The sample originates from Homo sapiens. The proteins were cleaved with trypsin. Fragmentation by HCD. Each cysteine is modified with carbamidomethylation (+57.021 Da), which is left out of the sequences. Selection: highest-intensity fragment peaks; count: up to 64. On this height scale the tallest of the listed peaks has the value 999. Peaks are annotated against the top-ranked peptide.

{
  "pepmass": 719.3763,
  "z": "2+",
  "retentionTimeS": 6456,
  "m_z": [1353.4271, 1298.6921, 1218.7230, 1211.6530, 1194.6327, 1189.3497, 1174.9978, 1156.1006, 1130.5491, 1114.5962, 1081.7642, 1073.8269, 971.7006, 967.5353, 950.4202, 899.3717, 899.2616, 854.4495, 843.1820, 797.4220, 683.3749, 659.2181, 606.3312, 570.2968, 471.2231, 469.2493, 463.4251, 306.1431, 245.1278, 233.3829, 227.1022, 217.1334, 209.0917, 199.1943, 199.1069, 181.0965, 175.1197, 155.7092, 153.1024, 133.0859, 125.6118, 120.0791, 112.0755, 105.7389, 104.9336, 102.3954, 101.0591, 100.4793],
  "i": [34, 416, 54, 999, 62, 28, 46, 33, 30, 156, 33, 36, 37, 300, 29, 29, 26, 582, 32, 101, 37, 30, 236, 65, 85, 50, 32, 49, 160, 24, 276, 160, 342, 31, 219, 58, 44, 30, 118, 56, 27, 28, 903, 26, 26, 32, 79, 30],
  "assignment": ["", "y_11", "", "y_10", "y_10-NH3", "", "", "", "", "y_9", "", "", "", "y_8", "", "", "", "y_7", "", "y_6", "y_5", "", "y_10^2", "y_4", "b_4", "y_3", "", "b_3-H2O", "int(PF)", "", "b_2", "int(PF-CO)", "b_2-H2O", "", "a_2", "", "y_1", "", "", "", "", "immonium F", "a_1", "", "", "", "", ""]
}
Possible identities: {"(ac)-PSPFIGNLTFFR": 0.99}
Modified residues: acetylation on the N-terminus
Elemental formula: C70H100N16O17
Theoretical neutral mass: 1436.7452 Da
Taxon: Homo sapiens
Order not fixed by the main ion series: none